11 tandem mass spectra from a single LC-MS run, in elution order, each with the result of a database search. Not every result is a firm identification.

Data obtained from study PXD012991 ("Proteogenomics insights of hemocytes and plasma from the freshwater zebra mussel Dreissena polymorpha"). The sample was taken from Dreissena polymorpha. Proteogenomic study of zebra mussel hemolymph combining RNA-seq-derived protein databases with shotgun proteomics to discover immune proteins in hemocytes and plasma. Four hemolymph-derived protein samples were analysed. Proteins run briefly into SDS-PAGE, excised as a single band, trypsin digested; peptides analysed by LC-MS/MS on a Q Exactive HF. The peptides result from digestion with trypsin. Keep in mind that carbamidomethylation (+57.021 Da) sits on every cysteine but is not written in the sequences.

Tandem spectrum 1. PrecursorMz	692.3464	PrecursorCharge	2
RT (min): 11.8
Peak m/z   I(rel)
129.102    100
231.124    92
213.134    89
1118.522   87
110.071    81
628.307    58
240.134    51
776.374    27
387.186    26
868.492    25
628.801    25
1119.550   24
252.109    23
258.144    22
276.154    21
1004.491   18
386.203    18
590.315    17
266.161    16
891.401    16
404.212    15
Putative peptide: KHNLDGESVQEK
Est. probability: 0.99
Next best: nothing close
Mods: none; Measured neutral mass: 1382.678 Da
Fragment matches:
* 110.071 = imm H
* 129.102 = y1-18
* 252.109 = int(HN)
* 258.144 = y2-18
* 266.161 = b2
* 276.154 = y2
* 386.203 = y3-18
* 387.186 = y3-17
* 404.212 = y3
* 590.315 = y5
* 628.307 = y11^2
* 776.374 = y7
* 891.401 = y8
* 1004.491 = y9
* 1118.522 = y10

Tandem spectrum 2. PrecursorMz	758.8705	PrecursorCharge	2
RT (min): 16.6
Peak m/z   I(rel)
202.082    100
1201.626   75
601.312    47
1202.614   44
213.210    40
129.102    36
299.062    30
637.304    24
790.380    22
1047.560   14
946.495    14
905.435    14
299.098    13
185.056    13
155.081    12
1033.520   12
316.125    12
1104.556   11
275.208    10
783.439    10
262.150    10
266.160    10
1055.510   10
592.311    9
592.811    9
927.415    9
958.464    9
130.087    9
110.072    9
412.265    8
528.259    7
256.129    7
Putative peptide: SNNPGTYEELHKK
Est. probability: 0.99
Next best: nothing close
Mods: none; Measured neutral mass: 1515.726 Da
Fragment matches:
* 110.072 = imm H
* 129.102 = y1-18
* 130.087 = y1-17
* 155.081 = int(PG)
* 185.056 = b2-17
* 202.082 = b2
* 256.129 = int(PGT)
* 266.160 = int(HK)
* 275.208 = y2
* 299.098 = b3-17
* 316.125 = b3
* 412.265 = y3
* 592.311 = y10-18^2
* 592.811 = y10-17^2
* 601.312 = y10^2
* 783.439 = y6
* 946.495 = y7
* 1047.560 = y8
* 1104.556 = y9
* 1201.626 = y10

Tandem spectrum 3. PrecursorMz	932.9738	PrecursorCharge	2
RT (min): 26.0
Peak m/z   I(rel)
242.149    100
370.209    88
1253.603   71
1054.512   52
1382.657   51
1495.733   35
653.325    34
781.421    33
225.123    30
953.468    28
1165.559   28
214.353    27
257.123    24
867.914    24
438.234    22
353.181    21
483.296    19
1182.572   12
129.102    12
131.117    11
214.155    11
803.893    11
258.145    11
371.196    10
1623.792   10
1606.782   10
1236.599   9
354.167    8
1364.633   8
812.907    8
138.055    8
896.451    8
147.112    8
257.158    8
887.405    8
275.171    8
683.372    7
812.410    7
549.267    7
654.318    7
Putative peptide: IQQLEAQTGDKSQYQK
Est. probability: 0.99
Next best: nothing close
Mods: none; Measured neutral mass: 1863.933 Da
Fragment matches:
* 129.102 = y1-18
* 147.112 = y1
* 214.155 = a2
* 225.123 = b2-17
* 242.149 = b2
* 257.123 = int(QQ)
* 258.145 = y2-17
* 275.171 = y2
* 353.181 = b3-17
* 370.209 = b3
* 438.234 = y3
* 483.296 = b4
* 549.267 = y4-17
* 653.325 = y5
* 683.372 = b6
* 781.421 = y6
* 803.893 = y14-17^2
* 812.410 = y14^2
* 812.907 = y14^2 13C
* 867.914 = y15-17^2
* 896.451 = y7
* 953.468 = y8
* 1054.512 = y9
* 1165.559 = y10-17
* 1182.572 = y10
* 1236.599 = y11-17
* 1253.603 = y11
* 1364.633 = y12-18
* 1382.657 = y12
* 1495.733 = y13
* 1606.782 = y14-17
* 1623.792 = y14

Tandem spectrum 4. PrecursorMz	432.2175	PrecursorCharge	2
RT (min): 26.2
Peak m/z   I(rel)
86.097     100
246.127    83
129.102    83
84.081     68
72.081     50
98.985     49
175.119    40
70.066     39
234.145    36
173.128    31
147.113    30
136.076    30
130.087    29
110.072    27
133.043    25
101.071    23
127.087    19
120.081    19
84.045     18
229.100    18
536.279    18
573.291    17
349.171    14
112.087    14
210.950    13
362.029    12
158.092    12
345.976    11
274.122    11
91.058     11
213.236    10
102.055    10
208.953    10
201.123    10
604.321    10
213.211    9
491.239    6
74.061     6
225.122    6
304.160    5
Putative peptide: CIQLDSK
Est. probability: 0.95
Next best: nothing close
Mods: only the fixed ones; Measured neutral mass: 862.420 Da
Fragment matches:
* 84.045 = imm Q-17
* 84.081 = imm K-17
* 86.097 = imm L/I
* 101.071 = imm Q
* 129.102 = y1-18
* 130.087 = y1-17
* 133.043 = a1
* 147.113 = y1
* 234.145 = y2
* 246.127 = a2
* 274.122 = b2
* 349.171 = y3
* 573.291 = y5-17

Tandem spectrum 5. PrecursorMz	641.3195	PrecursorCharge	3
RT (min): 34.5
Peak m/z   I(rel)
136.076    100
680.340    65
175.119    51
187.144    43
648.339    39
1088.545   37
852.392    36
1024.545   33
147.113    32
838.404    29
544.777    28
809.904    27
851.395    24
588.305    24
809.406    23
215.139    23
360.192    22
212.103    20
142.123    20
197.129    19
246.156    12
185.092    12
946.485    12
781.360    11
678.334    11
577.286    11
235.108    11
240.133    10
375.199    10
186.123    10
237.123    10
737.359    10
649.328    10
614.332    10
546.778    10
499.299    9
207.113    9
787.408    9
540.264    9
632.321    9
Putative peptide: ITYANPSSPNAKDM(ox)LGAR
Est. probability: 0.90
Next best: nothing close
Mods: oxidation on M14; Measured neutral mass: 1920.937 Da
Fragment matches:
* 136.076 = imm Y
* 175.119 = y1
* 185.092 = int(PS)
* 187.144 = a2
* 197.129 = b2-18
* 207.113 = int(YA-28)
* 212.103 = int(NP)
* 215.139 = b2
* 235.108 = int(YA)
* 246.156 = y2
* 360.192 = b3-18
* 499.299 = y5-64
* 544.777 = y10^2
* 588.305 = y11^2
* 678.334 = y6
* 680.340 = b13^2
* 737.359 = y14^2
* 1088.545 = y10

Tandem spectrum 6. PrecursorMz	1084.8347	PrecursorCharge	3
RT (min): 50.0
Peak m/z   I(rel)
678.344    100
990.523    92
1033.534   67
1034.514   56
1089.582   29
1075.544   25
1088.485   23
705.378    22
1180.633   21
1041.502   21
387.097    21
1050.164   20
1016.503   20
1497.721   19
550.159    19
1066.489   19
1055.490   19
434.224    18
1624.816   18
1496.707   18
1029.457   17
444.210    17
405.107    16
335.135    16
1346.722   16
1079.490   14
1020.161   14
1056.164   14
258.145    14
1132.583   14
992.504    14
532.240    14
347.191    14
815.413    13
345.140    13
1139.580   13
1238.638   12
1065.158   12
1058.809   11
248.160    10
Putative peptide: (ac)-MCDSYKEHKM(ox)ATHTQGTVVPSKPFSAEK
Est. probability: 0.70
Next best: (ac)-M(ox)CDSYKEHKMATHTQGTVVPSKPFSAEK (prob. 0.20)
Measured neutral mass: 3251.482 Da
Fragment matches (top candidate):
* 258.145 = y2-18
* 347.191 = y3
* 434.224 = y4
* 532.240 = int(PFSAE)
* 678.344 = y6
* 990.523 = y9
* 1016.503 = y19^2
* 1089.582 = y10
* 1346.722 = y13

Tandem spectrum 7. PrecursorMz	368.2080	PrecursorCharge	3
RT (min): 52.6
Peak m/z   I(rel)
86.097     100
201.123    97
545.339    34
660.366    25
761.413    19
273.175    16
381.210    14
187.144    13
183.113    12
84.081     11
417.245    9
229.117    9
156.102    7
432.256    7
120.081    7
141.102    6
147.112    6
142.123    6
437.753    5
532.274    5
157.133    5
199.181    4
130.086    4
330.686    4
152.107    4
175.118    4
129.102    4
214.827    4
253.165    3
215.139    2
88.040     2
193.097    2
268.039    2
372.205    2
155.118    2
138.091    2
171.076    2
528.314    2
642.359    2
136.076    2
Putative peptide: DLLTDIREK
Est. probability: 0.99
Next best: nothing close
Mods: none; Measured neutral mass: 1101.602 Da
Fragment matches:
* 84.081 = imm K-17
* 86.097 = imm L/I
* 88.040 = a1
* 129.102 = y1-18
* 130.086 = y1-17
* 147.112 = y1
* 187.144 = int(LT-28)
* 201.123 = a2
* 215.139 = int(LT)
* 229.117 = b2
* 273.175 = y4^2
* 330.686 = y5^2
* 372.205 = y6-18^2
* 381.210 = y6^2
* 432.256 = y3
* 437.753 = y7^2
* 528.314 = y4-17
* 545.339 = y4
* 642.359 = y5-18
* 660.366 = y5
* 761.413 = y6

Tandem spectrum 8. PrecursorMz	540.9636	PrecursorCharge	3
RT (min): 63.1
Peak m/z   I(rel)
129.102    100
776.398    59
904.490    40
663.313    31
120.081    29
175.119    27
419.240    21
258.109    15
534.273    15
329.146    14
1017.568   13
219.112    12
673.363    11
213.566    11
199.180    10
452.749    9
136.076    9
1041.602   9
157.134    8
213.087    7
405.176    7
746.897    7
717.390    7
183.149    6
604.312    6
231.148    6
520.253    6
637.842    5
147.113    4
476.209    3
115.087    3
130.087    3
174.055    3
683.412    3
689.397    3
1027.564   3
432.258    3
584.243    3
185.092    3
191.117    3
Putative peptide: KFAADAIKLEDMLR
Est. probability: 0.99
Next best: nothing close
Mods: none; Measured neutral mass: 1619.869 Da
Fragment matches:
* 120.081 = imm F
* 175.119 = y1
* 191.117 = int(FA-28)
* 219.112 = int(FA)
* 258.109 = int(AAD)
* 329.146 = int(AADA)
* 405.176 = int(FAAD)
* 419.240 = y3
* 452.749 = y7^2
* 534.273 = y4
* 604.312 = b6
* 637.842 = y11^2
* 663.313 = y5
* 673.363 = y12^2
* 689.397 = a7
* 717.390 = b7
* 746.897 = y13^2
* 776.398 = y6
* 904.490 = y7
* 1017.568 = y8

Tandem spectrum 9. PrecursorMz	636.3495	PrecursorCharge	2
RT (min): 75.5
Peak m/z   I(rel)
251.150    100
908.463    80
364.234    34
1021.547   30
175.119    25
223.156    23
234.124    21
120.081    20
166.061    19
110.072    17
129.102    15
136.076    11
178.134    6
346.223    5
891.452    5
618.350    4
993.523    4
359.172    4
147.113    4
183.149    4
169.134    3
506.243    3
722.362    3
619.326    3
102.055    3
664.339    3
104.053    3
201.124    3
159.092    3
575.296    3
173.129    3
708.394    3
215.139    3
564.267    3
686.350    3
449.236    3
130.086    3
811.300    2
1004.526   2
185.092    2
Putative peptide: LHLPFNFLDR
Est. probability: 0.90
Next best: nothing close
Mods: none; Measured neutral mass: 1270.684 Da
Fragment matches:
* 110.072 = imm H
* 120.081 = imm F
* 175.119 = y1
* 223.156 = a2
* 251.150 = b2
* 346.223 = b3-18
* 359.172 = int(PFN)
* 364.234 = b3
* 506.243 = int(PFNF)
* 619.326 = int(PFNFL)
* 664.339 = y5
* 908.463 = y7
* 1004.526 = y8-17
* 1021.547 = y8

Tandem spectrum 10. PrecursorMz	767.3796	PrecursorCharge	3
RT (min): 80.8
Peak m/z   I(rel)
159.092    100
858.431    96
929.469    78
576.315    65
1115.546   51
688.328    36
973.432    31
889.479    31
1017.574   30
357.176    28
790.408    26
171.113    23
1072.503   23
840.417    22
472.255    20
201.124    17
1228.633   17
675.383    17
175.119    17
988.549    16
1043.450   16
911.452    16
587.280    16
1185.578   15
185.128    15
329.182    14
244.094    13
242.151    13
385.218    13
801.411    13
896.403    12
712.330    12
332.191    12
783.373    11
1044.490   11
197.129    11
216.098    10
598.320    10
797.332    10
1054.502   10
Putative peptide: LGADLQMEDVLWAGLTDSHTK
Est. probability: 0.99
Next best: nothing close
Mods: none; Measured neutral mass: 2299.117 Da
Fragment matches:
* 159.092 = imm W
* 171.113 = b2
* 242.151 = b3
* 244.094 = int(GAD)
* 329.182 = a4
* 357.176 = b4
* 385.218 = y3
* 472.255 = y4
* 587.280 = y5
* 598.320 = b6
* 688.328 = y6
* 712.330 = b7-17
* 801.411 = y7
* 840.417 = y8-18
* 858.431 = y8
* 911.452 = y9-18
* 929.469 = y9
* 973.432 = b9
* 1072.503 = b10
* 1115.546 = y10
* 1185.578 = b11
* 1228.633 = y11

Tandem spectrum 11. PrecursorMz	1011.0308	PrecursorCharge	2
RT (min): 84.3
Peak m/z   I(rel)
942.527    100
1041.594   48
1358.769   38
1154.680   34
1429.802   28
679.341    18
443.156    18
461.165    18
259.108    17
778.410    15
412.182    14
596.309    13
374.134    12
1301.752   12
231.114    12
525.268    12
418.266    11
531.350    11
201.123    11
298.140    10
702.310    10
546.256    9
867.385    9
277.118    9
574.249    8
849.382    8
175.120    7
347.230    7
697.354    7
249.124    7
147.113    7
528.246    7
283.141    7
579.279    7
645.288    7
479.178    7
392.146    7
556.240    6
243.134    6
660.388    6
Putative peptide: EFDSLAGFIVPANELATVK
Est. probability: 0.99
Next best: nothing close
Mods: none; Measured neutral mass: 2020.047 Da
Fragment matches:
* 147.113 = y1
* 201.123 = int(SL)
* 243.134 = int(EL)
* 249.124 = a2
* 259.108 = b2-18
* 277.118 = b2
* 283.141 = int(PAN)
* 347.230 = y3
* 374.134 = b3-18
* 392.146 = b3
* 412.182 = int(PANE)
* 418.266 = y4
* 461.165 = b4-18
* 479.178 = b4
* 525.268 = int(PANEL)
* 531.350 = y5
* 574.249 = b5-18
* 645.288 = b6-18
* 660.388 = y6
* 702.310 = b7-18
* 849.382 = b8-18
* 867.385 = b8
* 942.527 = y9
* 1041.594 = y10
* 1154.680 = y11
* 1301.752 = y12
* 1358.769 = y13
* 1429.802 = y14